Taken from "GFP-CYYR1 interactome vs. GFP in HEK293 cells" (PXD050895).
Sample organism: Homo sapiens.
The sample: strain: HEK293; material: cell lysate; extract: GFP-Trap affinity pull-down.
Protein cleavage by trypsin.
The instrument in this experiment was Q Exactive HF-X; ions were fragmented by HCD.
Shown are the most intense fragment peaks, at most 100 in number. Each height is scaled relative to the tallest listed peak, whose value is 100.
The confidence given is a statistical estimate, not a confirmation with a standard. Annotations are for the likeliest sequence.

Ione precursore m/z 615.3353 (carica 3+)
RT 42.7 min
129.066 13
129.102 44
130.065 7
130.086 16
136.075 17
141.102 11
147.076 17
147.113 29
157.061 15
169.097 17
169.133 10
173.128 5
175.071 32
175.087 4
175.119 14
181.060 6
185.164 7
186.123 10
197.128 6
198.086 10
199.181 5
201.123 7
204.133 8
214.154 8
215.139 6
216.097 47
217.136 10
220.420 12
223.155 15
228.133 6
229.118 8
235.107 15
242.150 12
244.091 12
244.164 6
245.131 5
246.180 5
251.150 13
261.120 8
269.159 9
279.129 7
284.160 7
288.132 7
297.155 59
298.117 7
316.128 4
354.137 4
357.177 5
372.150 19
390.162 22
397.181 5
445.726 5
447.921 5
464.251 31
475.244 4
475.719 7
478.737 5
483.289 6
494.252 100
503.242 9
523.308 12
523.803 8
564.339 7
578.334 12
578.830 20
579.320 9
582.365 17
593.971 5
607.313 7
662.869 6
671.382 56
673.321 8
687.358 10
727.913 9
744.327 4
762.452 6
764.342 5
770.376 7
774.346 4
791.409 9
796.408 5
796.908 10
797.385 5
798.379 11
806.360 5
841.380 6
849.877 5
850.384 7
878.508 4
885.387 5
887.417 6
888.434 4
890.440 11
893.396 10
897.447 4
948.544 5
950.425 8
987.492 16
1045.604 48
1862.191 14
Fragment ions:
int(PAQ) 297.16
y13 2+ 671.38
y10 1045.60
y1-H2O 129.10
b2 175.07
y4 464.25
y1 147.11
b4 390.16
y11-NH3 2+ 578.83
b4-H2O 372.15
immonium Y 136.08
a2 147.08
y1-NH3 130.09
b2-H2O 157.06
y11-H2O 2+ 578.33
y10 2+ 523.31
b3-H2O 244.09
y2-H2O 186.12
b5 503.24
y14 2+ 727.91
y2 204.13
int(PSV) 284.16
int(PSVAK) 483.29
y13-NH3 2+ 662.87
y7 762.45
y9 948.54
Best hit: SSSQIPAQPSVAKVPYGK
ID confidence: 0.99
Mass error: +0.1 ppm
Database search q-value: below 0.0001
From protein: Protein PRRC2C (PRRC2C, Q9Y520)
Taxon: Homo sapiens
Order not shown by the fragments: S3-Q4, P6-Q8, S10-V11, A12-V14, P15-Y16